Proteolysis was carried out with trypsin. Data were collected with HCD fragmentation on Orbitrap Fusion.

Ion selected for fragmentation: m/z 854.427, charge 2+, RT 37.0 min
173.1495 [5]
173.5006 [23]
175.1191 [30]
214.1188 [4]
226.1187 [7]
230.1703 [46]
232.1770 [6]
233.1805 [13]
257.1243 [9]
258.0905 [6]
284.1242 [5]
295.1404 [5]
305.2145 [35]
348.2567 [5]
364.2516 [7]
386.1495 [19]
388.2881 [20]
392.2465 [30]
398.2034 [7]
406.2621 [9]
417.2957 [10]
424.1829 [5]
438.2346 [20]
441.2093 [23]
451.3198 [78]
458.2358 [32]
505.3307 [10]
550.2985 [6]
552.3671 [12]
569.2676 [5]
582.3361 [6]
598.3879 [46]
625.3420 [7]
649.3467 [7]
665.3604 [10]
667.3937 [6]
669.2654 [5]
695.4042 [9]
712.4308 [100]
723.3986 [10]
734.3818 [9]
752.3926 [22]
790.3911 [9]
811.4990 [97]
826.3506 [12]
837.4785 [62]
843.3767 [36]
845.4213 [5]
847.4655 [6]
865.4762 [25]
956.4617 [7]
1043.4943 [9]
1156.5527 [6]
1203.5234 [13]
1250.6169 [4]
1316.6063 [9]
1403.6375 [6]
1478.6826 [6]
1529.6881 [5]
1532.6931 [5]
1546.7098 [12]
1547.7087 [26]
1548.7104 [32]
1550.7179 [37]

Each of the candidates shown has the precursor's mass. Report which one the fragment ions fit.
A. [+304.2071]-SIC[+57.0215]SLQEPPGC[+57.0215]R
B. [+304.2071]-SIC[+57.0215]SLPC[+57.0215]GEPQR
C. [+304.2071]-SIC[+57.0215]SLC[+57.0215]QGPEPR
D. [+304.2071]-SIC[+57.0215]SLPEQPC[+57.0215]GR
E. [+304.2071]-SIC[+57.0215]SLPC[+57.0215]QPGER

Option E.

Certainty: firm
Assigned peaks: y1 +R at 175.1191; y4 +PGE at 458.2358; y7 +PC[+57.0215]Q at 843.3767; y8 +L at 956.4617; y9 +S at 1043.4943; y10 +C[+57.0215] at 1203.5234; y11 +I at 1316.6063; b1 +[+304.2071]-S at 392.2465; b2 +I at 505.3307; b3 +C[+57.0215] at 665.3604; b4 +S at 752.3926; b5 +L at 865.4762; b8 +PC[+57.0215]Q at 1250.6169; y4-NH3 at 441.2093; y5-NH3 at 569.2676; y7-NH3 at 826.3506; b4-H2O at 734.3818; b5-H2O at 847.4655; a1 at 364.2516; a5 at 837.4785; precursor-H2O 2+ at 845.4213; internal PGE at 284.1242; internal PC[+57.0215]Q at 386.1495; internal PC[+57.0215]QPGE at 669.2654; cleaved tag at 305.2145